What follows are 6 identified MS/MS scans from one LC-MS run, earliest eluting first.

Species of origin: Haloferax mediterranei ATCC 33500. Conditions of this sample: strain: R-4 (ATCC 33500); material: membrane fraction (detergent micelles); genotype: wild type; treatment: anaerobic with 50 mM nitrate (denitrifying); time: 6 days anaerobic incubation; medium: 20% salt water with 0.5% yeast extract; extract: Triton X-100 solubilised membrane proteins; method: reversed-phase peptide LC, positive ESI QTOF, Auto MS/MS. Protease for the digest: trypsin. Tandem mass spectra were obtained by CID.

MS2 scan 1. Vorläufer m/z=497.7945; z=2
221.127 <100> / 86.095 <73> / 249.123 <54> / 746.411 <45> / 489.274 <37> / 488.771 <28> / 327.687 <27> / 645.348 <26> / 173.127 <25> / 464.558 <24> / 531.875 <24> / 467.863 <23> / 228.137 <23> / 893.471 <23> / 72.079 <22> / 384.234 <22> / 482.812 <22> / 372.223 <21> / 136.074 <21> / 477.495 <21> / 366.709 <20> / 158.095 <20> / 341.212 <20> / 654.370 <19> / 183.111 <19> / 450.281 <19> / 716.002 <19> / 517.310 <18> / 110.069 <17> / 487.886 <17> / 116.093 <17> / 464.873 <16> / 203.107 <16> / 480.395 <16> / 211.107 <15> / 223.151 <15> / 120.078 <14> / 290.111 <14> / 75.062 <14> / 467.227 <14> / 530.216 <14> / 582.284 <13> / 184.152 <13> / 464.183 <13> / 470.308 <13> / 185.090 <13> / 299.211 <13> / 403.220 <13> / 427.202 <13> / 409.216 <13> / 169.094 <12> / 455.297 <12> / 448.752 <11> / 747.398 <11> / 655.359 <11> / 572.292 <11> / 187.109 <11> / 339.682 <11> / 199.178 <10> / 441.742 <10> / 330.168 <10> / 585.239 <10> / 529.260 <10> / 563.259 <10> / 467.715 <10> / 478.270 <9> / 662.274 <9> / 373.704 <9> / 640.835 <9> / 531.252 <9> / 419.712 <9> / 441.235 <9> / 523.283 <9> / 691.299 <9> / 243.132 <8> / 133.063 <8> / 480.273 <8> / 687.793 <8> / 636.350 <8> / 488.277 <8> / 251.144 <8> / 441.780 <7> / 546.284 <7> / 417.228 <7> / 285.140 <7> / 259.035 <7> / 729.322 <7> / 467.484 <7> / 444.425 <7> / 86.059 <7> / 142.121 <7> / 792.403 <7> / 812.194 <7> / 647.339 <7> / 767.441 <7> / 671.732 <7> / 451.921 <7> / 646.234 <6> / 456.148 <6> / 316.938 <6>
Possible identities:
#1 LNLHLTQR - probable
PTMs: none; Formula: C43H75N15O12; Calculated mass: 993.5720 Da; Share of listed intensity explained: 21%
Marked peaks: 86.095: immonium L/I, 110.069: immonium H, 158.095: y(1)-NH3, 211.107: b(2)-NH3, 228.137: b(2), 327.687: y(5)^2, 341.212: b(3), 384.234: y(6)^2, 450.281: a(4), 478.270: b(4), 489.274: prec-NH3^2, 517.310: y(4), 636.350: y(5)-H2O, 654.370: y(5), 767.441: y(6)

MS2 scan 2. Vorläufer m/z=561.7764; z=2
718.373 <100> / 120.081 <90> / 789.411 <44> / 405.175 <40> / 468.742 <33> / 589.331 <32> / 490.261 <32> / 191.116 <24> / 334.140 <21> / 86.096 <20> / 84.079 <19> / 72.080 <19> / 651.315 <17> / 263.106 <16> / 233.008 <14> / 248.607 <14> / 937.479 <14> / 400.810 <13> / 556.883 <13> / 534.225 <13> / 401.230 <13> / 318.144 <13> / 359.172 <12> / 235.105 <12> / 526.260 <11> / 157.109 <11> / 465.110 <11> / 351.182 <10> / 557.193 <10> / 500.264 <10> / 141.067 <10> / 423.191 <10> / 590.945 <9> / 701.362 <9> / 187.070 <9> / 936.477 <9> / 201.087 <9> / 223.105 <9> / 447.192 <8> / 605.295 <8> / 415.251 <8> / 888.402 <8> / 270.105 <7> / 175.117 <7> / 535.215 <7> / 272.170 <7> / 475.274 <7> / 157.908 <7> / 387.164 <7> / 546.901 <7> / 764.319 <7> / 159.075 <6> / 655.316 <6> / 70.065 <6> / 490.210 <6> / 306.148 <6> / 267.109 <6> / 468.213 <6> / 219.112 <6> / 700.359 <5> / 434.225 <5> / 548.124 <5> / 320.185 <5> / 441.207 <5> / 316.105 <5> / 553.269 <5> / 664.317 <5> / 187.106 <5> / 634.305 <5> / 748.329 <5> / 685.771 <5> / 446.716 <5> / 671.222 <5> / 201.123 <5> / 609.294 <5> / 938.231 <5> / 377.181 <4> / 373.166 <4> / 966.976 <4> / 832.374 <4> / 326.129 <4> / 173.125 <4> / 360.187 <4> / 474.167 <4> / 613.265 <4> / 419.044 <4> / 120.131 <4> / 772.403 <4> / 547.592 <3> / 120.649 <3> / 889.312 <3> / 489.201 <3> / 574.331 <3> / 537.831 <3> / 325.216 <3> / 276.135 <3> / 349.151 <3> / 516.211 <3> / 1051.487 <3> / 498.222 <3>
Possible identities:
#1 ADFAEVDTVR - confident
PTMs: none; Formula: C48H75N13O18; Calculated mass: 1121.5353 Da; Share of listed intensity explained: 52%
Marked peaks: 72.080: immonium V, 120.081: immonium F, 157.109: y(1)-H2O, 159.075: a(2), 175.117: y(1), 187.070: b(2), 191.116: internal FA-CO, 201.087: internal AE, 201.123: internal TV, 219.112: internal FA, 306.148: a(3), 334.140: b(3), 351.182: y(6)-NH3^2, 377.181: a(4), 387.164: b(4)-H2O, 405.175: b(4), 468.742: y(8)^2, 490.261: y(4), 516.211: b(5)-H2O, 526.260: y(9)^2, 534.225: b(5), 553.269: prec-NH3^2, 589.331: y(5), 700.359: y(6)-H2O, 718.373: y(6), 748.329: b(7), 789.411: y(7), 936.477: y(8), 1051.487: y(9)

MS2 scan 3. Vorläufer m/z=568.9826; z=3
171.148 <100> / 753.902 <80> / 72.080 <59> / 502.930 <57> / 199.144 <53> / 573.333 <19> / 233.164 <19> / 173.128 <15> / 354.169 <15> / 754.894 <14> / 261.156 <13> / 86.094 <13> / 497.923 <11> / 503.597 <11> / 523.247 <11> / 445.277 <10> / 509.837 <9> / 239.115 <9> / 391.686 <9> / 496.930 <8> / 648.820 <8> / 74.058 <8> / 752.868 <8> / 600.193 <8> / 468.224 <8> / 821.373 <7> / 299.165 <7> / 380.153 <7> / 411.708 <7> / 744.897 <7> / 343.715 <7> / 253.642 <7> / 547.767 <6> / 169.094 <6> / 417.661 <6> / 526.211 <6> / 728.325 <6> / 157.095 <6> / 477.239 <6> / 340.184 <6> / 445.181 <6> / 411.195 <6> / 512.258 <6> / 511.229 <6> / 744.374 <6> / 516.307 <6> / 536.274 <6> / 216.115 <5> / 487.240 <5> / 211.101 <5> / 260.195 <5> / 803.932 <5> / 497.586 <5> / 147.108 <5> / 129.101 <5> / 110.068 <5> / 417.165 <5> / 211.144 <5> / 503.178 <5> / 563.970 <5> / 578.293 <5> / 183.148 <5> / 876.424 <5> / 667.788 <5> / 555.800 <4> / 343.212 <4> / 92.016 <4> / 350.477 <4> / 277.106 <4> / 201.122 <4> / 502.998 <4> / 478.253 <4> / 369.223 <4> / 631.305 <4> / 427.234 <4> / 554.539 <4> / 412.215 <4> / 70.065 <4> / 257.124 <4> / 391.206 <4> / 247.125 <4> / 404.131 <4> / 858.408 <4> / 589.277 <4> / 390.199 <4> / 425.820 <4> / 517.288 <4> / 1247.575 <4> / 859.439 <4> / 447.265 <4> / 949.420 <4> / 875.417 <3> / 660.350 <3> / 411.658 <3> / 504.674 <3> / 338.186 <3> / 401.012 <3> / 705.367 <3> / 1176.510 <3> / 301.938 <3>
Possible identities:
#1 VVPIEHTENLGAGGAIK - confident
PTMs: none; Formula: C75H125N21O24; Calculated mass: 1703.9206 Da; Share of listed intensity explained: 50%
Marked peaks: 70.065: immonium P, 72.080: immonium V, 86.094: immonium L/I, 129.101: y(1)-H2O, 171.148: a(2), 183.148: internal PI-CO, 199.144: b(2), 211.144: internal PI, 239.115: internal HT, 257.124: internal AGGA, 260.195: y(2), 340.184: internal PIE, 343.715: y(8)^2, 445.277: y(5), 502.930: y(15)^3, 516.307: y(6), 573.333: y(7), 578.293: internal PIEHT, 648.820: y(13)^2, 705.367: y(14)^2, 744.897: y(15)-H2O^2, 753.902: y(15)^2

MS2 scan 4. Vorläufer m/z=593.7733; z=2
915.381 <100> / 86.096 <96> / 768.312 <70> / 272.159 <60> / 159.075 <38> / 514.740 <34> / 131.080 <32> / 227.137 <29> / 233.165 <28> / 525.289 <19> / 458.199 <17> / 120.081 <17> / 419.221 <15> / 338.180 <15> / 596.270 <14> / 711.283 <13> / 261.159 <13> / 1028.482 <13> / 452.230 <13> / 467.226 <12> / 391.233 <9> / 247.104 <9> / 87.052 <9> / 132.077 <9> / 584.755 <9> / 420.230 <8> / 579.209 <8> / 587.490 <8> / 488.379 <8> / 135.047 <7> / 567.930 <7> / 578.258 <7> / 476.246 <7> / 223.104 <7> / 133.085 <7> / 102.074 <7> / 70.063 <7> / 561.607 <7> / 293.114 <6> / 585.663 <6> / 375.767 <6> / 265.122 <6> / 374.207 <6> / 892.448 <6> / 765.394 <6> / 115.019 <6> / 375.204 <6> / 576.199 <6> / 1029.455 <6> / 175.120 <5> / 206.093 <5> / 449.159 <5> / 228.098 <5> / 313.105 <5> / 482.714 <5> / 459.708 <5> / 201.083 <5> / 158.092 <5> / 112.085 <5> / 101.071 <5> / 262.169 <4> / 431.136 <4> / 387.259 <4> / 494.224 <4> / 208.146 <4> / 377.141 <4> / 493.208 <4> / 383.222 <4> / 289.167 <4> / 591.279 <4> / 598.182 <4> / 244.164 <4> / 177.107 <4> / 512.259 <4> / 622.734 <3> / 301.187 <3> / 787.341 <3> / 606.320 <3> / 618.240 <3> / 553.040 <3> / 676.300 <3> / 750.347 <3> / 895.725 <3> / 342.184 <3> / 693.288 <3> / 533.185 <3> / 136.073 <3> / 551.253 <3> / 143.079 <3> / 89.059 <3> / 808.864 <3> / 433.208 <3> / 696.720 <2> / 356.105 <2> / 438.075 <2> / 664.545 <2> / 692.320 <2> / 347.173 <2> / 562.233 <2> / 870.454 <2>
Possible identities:
#1 SALFGDEEYR - confident
PTMs: none; Formula: C52H75N13O19; Calculated mass: 1185.5302 Da; Share of listed intensity explained: 63%
Marked peaks: 86.096: immonium L/I, 120.081: immonium F, 131.080: a(2), 136.073: immonium Y, 158.092: y(1)-NH3, 159.075: b(2), 175.120: y(1), 233.165: internal LF-CO, 244.164: a(3), 261.159: internal LF, 272.159: b(3), 293.114: internal EY, 338.180: y(2), 391.233: a(4), 419.221: b(4), 431.136: internal GDEE, 433.208: internal LFGD, 458.199: y(7)^2, 467.226: y(3), 476.246: b(5), 514.740: y(8)^2, 578.258: y(4)-H2O, 591.279: b(6), 596.270: y(4), 693.288: y(5)-H2O, 711.283: y(5), 768.312: y(6), 915.381: y(7), 1028.482: y(8)

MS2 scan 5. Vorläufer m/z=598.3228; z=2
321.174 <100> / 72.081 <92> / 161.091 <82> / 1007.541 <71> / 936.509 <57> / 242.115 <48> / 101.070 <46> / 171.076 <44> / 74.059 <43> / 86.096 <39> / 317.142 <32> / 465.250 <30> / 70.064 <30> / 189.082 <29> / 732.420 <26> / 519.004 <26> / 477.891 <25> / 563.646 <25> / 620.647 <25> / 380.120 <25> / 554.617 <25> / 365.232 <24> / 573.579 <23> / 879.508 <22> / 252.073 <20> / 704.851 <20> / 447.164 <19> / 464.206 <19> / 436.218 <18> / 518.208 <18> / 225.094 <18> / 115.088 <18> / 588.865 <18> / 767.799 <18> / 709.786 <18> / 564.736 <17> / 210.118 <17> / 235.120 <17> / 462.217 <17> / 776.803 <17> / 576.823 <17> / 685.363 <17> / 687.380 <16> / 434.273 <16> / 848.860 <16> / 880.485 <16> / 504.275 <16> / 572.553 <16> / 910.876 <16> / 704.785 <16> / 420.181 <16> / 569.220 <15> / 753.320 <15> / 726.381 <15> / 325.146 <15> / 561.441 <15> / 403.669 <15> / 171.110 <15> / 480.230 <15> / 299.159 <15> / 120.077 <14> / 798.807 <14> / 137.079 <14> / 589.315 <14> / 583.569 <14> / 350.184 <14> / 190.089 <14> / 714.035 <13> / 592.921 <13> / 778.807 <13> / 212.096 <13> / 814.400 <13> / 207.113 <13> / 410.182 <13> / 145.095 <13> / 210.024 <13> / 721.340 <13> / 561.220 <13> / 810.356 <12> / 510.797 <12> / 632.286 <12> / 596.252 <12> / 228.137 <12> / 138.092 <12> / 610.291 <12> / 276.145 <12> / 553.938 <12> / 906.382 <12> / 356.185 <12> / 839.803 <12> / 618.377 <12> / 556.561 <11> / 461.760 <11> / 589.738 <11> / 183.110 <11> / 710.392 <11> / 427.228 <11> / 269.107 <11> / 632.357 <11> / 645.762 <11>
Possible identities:
#1 STAGFNALISSK - confident
PTMs: none; Formula: C52H86N14O18; Calculated mass: 1194.6245 Da; Share of listed intensity explained: 32%
Marked peaks: 74.059: immonium T, 86.096: immonium L/I, 120.077: immonium F, 161.091: a(2), 171.076: b(2)-H2O, 189.082: b(2), 242.115: b(3)-H2O, 317.142: b(4), 321.174: y(3), 436.218: a(5), 464.206: b(5), 504.275: y(10)^2, 561.220: b(6)-NH3, 589.315: prec-H2O^2, 618.377: y(6), 732.420: y(7), 936.509: y(9), 1007.541: y(10)

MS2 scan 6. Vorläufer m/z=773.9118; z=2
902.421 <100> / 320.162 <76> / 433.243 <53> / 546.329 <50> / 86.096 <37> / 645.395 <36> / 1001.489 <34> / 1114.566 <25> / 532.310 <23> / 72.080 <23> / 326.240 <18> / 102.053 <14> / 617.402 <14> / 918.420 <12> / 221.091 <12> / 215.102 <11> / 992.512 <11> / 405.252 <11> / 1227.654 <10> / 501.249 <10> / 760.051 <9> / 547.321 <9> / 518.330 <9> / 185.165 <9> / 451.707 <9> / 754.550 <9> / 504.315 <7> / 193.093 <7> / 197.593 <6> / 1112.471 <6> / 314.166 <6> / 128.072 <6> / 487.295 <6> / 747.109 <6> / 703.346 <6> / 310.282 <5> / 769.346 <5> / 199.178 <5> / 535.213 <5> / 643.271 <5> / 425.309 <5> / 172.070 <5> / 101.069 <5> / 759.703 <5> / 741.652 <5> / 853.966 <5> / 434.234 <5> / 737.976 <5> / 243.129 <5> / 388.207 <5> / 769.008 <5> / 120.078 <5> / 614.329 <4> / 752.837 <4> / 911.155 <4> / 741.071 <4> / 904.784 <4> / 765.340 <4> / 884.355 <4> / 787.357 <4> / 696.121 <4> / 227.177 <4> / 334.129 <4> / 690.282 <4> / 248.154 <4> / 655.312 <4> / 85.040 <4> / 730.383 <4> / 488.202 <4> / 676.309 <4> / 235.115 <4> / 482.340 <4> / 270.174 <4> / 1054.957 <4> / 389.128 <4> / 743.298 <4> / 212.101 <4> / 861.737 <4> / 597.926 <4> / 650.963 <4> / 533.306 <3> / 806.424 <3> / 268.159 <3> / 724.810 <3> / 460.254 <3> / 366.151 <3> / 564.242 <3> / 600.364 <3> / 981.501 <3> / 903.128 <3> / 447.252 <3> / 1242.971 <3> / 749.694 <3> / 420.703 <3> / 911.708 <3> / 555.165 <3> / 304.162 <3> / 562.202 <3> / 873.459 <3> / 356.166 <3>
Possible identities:
#1 GYVIIVPETDVGER - confident
PTMs: none; Formula: C69H111N17O23; Calculated mass: 1545.8039 Da; Share of listed intensity explained: 60%
Marked peaks: 72.080: immonium V, 86.096: immonium L/I, 102.053: immonium E, 215.102: internal DV, 221.091: b(2), 227.177: internal II, 304.162: y(2), 320.162: b(3), 326.240: internal VII, 405.252: a(4), 425.309: internal VIIV, 433.243: b(4), 451.707: y(8)^2, 460.254: y(4), 501.249: y(9)^2, 518.330: a(5), 546.329: b(5), 614.329: y(11)^2, 617.402: a(6), 645.395: b(6), 787.357: y(7)-H2O, 902.421: y(8), 1001.489: y(9), 1114.566: y(10), 1227.654: y(11)